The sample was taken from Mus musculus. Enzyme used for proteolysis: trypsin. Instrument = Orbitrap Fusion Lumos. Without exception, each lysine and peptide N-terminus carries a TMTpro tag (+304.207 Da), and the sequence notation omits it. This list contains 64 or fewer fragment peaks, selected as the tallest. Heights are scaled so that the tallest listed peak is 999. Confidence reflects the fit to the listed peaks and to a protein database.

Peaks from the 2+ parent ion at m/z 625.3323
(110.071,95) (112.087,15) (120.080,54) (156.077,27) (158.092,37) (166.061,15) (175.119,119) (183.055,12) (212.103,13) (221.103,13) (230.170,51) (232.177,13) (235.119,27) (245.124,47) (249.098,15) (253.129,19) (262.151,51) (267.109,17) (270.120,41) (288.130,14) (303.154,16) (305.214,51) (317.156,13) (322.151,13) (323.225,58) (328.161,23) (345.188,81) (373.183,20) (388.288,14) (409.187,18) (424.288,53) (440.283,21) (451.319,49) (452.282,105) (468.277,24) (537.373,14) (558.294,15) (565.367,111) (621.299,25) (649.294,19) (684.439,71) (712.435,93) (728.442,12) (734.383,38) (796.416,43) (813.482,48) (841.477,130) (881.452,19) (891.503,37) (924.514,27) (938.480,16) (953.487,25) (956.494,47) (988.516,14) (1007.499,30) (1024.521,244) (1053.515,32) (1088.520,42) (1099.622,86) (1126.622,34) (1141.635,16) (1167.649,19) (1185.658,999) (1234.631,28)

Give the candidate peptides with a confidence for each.
FLFEM[Oxidation]SR
P(correct): 99%
Other candidates: none in contention

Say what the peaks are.
| m/z | ion |
|---|---|
| 112.087 | immonium R-NH3 |
| 120.080 | immonium F |
| 158.092 | y1-NH3 |
| 175.119 | y1 |
| 245.124 | y2-NH3 |
| 262.151 | y2 |
| 305.214 | intact tag |
| 345.188 | y3-CH4SO |
| 409.187 | y3 |
| 424.288 | a1 |
| 452.282 | b1 |
| 537.373 | a2 |
| 565.367 | b2 |
| 621.299 | y5-CH4SO |
| 684.439 | a3 |
| 712.435 | b3 |
| 734.383 | y6-CH4SO |
| 813.482 | a4 |
| 841.477 | b4 |
| 924.514 | b5-CH4SO |
| 988.516 | b5 |

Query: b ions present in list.
b1, b2, b3, b4 and b5.